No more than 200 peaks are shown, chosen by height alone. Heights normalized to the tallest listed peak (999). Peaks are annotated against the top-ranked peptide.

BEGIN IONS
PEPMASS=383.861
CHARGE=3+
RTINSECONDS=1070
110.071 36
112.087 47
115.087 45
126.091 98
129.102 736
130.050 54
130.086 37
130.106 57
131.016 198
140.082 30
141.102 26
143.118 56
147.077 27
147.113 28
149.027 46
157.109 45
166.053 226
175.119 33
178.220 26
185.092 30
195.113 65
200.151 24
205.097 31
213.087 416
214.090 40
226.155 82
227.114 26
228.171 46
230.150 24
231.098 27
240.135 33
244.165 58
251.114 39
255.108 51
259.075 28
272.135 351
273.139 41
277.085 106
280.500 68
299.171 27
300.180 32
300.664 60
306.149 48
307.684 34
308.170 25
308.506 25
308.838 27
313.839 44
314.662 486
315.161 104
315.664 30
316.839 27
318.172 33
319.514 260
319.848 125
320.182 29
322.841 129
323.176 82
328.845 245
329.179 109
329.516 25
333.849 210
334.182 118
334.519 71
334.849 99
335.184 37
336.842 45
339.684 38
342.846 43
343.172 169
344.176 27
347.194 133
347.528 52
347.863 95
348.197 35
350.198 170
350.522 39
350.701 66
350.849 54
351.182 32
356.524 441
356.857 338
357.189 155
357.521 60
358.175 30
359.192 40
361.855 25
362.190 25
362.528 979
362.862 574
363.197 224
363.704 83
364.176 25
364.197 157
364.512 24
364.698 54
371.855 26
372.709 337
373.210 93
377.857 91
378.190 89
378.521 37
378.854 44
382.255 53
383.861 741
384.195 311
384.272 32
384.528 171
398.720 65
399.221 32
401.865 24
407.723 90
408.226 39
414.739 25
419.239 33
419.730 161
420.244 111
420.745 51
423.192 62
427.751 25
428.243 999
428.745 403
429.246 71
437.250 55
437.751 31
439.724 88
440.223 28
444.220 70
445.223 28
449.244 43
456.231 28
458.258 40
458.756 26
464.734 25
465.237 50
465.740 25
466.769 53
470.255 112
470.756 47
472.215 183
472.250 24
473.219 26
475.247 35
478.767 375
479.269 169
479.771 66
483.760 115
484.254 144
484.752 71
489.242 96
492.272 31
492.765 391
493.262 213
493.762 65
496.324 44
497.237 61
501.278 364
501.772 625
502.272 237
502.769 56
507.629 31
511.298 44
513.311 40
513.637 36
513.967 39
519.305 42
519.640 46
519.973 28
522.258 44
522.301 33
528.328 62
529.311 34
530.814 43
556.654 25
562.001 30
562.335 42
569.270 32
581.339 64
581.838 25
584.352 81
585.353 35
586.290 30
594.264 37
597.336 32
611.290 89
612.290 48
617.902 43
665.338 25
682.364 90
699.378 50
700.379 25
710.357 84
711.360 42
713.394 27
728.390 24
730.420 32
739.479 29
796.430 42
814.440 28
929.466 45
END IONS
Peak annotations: 166.053: y1, 423.192: y3, 522.258: y4, 339.684: y5(2+), 439.724: y7(2+), 497.237: y8(2+), 272.135: b2, 343.172: b3, 472.215: b4, 314.662: b5(2+), 428.243: b7(2+), 492.765: b8(2+), 231.098: y2-64, 277.085: y2-18, 359.192: y3-64, 458.258: y4-64, 307.684: y5-64(2+), 814.440: y7-64, 407.723: y7-64(2+), 929.466: y8-64, 465.237: y8-64(2+), 255.108: b2-17, 611.290: b5-17, 306.149: b5-17(2+), 710.357: b6-17, 419.239: b7-18(2+), 419.730: b7-17(2+), 483.760: b8-18(2+), 484.254: b8-17(2+), 444.220: a4, 362.528: precursor-64(3+), 377.857: precursor-18(3+), 383.861: precursor(3+), 357.189: int AER, 384.272: int RVK, 513.311: int ERVK, 112.087: imm(R-17), 273.139: b2 isotope, 315.161: b5(2+) isotope, 315.664: b5(2+) 2nd isotope, 344.176: b3 isotope, 362.862: precursor-64(3+) isotope, 363.197: precursor-64(3+) 2nd isotope, 378.190: precursor-18(3+) isotope, 378.521: precursor-18(3+) 2nd isotope, 378.854: precursor-18(3+) 3rd isotope, 384.195: precursor(3+) isotope, 384.528: precursor(3+) 2nd isotope, 408.226: y7-64(2+) isotope, 428.745: b7(2+) isotope, 429.246: b7(2+) 2nd isotope, 440.223: y7(2+) isotope, 445.223: a4 isotope, 465.740: y8-64(2+) isotope, 473.219: b4 isotope, 484.752: b8-17(2+) isotope, 493.262: b8(2+) isotope, 493.762: b8(2+) 2nd isotope, 612.290: b5-17 isotope, 711.360: b6-17 isotope
Assignment: RDAERVKEM(ox) - 99%
Chemical formula: C45H80N16O17S
Intensity explained: 45%
From protein: Cell division cycle 5-like protein (CDC5L, Q99459)
Protein positions: 526-534
Organism: Homo sapiens

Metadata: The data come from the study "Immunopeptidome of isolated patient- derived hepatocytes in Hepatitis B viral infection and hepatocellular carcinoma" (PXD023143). The biological material was derived from Homo sapiens. Sample details: extract: HLA-I bound peptides (immunoprecipitation). The experiment did not involve protease digestion of the sample. Fragment spectra were generated by HCD and measured on Orbitrap Fusion Lumos.